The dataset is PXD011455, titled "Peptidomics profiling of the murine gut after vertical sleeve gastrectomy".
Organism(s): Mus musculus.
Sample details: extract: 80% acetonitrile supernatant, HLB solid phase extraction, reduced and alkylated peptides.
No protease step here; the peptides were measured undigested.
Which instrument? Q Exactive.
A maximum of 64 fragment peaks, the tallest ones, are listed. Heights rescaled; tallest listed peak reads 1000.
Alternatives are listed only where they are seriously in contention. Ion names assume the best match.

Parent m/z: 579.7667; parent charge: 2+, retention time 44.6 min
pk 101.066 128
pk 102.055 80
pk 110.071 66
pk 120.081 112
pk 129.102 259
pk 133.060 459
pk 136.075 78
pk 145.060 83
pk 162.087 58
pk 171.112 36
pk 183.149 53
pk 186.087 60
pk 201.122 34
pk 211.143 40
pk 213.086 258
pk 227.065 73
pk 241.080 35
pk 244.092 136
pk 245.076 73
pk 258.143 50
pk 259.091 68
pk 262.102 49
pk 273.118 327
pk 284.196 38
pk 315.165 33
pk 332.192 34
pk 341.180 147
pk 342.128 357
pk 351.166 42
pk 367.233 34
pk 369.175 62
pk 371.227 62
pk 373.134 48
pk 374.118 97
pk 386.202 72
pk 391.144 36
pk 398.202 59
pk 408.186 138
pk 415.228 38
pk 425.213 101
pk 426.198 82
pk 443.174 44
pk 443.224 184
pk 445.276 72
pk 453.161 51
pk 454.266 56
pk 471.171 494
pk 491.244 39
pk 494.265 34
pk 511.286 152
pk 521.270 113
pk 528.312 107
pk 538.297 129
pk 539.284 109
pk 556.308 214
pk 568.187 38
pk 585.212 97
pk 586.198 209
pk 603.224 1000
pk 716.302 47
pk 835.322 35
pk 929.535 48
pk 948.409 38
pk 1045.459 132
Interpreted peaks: 133.06 [y1 +N], 262.10 [y2 +E], 391.14 [y3 +E], 603.22 [y5 +PD], 716.30 [y6 +L], 145.06 [b2 +SG], 273.12 [b3 +Q], 386.20 [b4 +L], 443.22 [b5 +G], 556.31 [b6 +L], 244.09 [y2-18], 245.08 [y2-17], 373.13 [y3-18], 374.12 [y3-17], 585.21 [y5-18], 586.20 [y5-17], 369.18 [b4-17], 425.21 [b5-18], 426.20 [b5-17], 538.30 [b6-18], 539.28 [b6-17], 415.23 [a5], 528.31 [a6], 171.11 [LG internal], 183.15 [LP-28 internal], 186.09 [GQ internal], 211.14 [LP internal], 213.09 [PD internal], 241.08 [EE-18 internal], 259.09 [EE internal], 284.20 [LGL internal], 342.13 [PDE internal], 471.17 [PDEE internal], 102.06 [imm(E)]
Peptide call: SGQLGLPDEEN (99%)
Elemental formula: C47H75N13O21
Calculated monoisotopic mass: 1157.5200 Da
Error: -1.0 ppm
Cleavages seen: 8 of 10
From protein: Secretogranin-2 (Scg2, Q03517)
Residues: 287-297
Protein's organism: Mus musculus
Precursor neutral mass: 1157.519 Da
Residues the ladder does not order: S1-G2, P7-D8